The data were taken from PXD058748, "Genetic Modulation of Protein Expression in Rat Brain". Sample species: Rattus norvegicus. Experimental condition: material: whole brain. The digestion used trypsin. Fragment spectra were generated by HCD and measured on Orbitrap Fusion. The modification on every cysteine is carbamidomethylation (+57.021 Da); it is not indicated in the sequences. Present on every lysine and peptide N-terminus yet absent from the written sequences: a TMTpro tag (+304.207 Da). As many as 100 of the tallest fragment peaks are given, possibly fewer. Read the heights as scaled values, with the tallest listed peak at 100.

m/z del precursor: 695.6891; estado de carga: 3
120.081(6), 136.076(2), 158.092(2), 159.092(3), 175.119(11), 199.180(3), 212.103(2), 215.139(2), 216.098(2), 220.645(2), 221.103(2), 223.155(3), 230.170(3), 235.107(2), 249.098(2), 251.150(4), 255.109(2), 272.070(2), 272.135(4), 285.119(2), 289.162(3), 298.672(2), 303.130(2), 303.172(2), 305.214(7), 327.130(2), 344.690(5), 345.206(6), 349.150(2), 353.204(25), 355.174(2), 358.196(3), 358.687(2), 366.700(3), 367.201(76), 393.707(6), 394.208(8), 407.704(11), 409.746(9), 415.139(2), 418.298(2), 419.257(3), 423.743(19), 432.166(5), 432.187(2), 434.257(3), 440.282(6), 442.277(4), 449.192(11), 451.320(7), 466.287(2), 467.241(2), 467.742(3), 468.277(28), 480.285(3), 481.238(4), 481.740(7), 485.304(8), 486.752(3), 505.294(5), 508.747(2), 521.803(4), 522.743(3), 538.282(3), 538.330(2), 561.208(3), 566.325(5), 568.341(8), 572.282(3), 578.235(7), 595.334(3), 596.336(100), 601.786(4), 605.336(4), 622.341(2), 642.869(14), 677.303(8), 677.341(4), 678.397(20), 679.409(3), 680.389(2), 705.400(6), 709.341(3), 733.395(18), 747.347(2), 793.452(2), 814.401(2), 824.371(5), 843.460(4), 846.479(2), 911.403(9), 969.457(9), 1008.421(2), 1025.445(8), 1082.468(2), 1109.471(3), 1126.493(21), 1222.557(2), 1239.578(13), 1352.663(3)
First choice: YQHLITNSFVECNR - 99%
Molecular formula: C85[13C]7H142N24[15N]2O27S | Calculated monoisotopic mass: 2084.0434 Da | Explained intensity: 63% | Protein match: RBR-type E3 ubiquitin transferase (Arih1, A0A8I5ZSJ6) | Position in protein: 256-269 | Organism: Rattus norvegicus | Observed mass: 2084.045 Da
Fragment matches: 120.081 immonium F; 136.076 immonium Y; 158.092 y1-NH3; 175.119 y1; 215.139 int IT; 216.098 int TN; 223.155 int HL-CO; 235.107 int SF; 251.150 int HL; 272.135 y2-NH3; 285.119 int TNS-H2O; 289.162 y2; 303.130 int TNS; 305.214 whole tag; 349.150 int NSF; 358.196 b3-H2O++; 358.687 b3-NH3++; 367.201 b3++; 423.743 b4++; 432.166 y3-NH3; 440.282 a1; 449.192 y3; 468.277 b1; 480.285 b5++; 521.803 b6-H2O++; 561.208 y4-NH3; 568.341 a2; 578.235 y4; 596.336 b2; 622.341 b8-H2O++; 677.303 y5; 705.400 a3; 733.395 b3; 824.371 y6; 846.479 b4; 911.403 y7; 1008.421 y8-NH3; 1025.445 y8; 1109.471 y9-NH3; 1126.493 y9; 1222.557 y10-NH3; 1239.578 y10; 1352.663 y11